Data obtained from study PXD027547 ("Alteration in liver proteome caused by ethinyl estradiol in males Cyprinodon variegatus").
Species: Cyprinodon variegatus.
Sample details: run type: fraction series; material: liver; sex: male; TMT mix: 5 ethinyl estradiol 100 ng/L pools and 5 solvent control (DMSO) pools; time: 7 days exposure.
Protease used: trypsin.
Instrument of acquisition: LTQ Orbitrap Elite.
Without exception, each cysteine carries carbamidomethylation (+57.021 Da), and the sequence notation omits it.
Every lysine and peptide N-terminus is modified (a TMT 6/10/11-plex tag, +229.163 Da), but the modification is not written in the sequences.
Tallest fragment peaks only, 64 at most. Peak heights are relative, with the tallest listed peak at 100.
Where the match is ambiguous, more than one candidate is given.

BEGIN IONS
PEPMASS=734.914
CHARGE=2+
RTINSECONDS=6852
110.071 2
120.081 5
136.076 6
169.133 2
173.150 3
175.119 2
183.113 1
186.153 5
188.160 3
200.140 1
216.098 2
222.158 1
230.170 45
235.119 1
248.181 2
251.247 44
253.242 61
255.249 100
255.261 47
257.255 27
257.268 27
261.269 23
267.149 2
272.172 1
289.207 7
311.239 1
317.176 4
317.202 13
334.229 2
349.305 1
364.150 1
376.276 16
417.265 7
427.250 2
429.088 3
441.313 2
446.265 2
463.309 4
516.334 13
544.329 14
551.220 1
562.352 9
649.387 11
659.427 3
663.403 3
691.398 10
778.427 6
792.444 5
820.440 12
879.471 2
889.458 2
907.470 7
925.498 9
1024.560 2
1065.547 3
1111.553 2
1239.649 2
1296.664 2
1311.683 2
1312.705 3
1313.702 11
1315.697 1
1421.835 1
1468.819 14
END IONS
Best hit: SQVFESWK [0.99]
Modifications: only the fixed ones
Theoretical neutral mass: 1467.8128 Da
Explained intensity: 34%
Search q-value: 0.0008
Neutral mass: 1467.813 Da
Stretches of unproven order: none
Marked peaks:
* 376.276 = y1
* 562.352 = y2
* 649.387 = y3
* 778.427 = y4
* 925.498 = y5
* 1024.560 = y6
* 317.202 = b1
* 544.329 = b3
* 691.398 = b4
* 820.440 = b5
* 907.470 = b6
* 427.250 = b2-H2O
* 889.458 = b6-H2O
* 289.207 = a1
* 417.265 = a2
* 516.334 = a3
* 663.403 = a4
* 792.444 = a5
* 1468.819 = p
* 364.150 = internal FES
* 120.081 = imm F
* 230.170 = cleaved tag